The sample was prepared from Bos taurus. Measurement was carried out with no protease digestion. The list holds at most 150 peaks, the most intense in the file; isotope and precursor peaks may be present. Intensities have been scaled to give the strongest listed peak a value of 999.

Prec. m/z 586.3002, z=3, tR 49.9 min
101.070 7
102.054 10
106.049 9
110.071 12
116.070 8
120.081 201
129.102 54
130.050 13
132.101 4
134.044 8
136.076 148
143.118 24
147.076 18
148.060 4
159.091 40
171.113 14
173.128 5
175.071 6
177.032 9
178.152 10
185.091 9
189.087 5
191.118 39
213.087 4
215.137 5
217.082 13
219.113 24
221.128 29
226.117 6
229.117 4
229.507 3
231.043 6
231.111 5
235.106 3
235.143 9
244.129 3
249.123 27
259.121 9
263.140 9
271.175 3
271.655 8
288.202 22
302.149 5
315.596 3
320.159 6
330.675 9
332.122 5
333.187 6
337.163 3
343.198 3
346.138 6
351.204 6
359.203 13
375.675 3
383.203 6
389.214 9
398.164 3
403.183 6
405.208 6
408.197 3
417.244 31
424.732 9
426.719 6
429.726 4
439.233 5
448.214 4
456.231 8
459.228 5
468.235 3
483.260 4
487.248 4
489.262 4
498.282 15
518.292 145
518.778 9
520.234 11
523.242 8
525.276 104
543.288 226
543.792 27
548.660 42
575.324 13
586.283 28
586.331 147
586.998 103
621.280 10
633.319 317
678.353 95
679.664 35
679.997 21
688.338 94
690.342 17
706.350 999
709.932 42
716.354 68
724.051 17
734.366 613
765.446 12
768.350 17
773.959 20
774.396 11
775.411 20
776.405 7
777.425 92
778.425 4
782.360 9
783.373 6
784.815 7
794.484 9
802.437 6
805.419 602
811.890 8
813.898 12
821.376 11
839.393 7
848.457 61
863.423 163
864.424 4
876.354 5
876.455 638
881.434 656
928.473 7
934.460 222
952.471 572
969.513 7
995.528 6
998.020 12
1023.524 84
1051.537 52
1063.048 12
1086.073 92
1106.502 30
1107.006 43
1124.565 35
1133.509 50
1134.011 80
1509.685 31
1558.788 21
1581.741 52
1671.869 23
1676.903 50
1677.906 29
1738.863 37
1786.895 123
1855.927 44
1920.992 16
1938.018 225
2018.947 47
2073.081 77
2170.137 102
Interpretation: RTTPSYVAFTDTERL (0.99)
Mods: none | Chemical formula: C77H121N21O26 | Calculated monoisotopic mass: 1755.8792 Da | Error: -0.2 ppm | Matched intensity: 74% | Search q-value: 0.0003 | Observed mass: 1755.879 Da
Interpreted peaks: 706.350 = b_6, 881.434 = y_7, 876.455 = b_8, 734.366 = y_6, 805.419 = b_7, 952.471 = y_8, 633.319 = y_5, 543.288 = b_5, 934.460 = y_8-H2O, 120.081 = imm(F), 863.423 = y_7-H2O, 136.076 = imm(Y), 518.292 = y_4, 525.276 = b_5-H2O, 678.353 = a_6, 688.338 = b_6-H2O, 777.425 = a_7, 1023.524 = b_9, 716.354 = y_6-H2O, 848.457 = a_8, 1051.537 = y_9, 191.118 = int(AF-CO), 1124.565 = b_10, 417.244 = y_3, 221.128 = int(FT-CO), 249.123 = int(FT), 219.113 = int(AF), 143.118 = int(VA-CO), 288.202 = y_2, 171.113 = int(VA), 359.203 = b_3, 217.082 = int(TD), 102.054 = imm(E), 263.140 = b_5-H2O++, 185.091 = int(PS), 995.528 = a_9, 320.159 = int(AFT), 302.149 = int(AFT-H2O), 439.233 = b_4-NH3, 189.087 = int(TD-CO), 231.111 = int(FT-H2O), 132.101 = y_1, 864.424 = y_7-H2O isotope, 778.425 = a_7 isotope, 429.726 = b_8-H2O++, 271.175 = y_2-NH3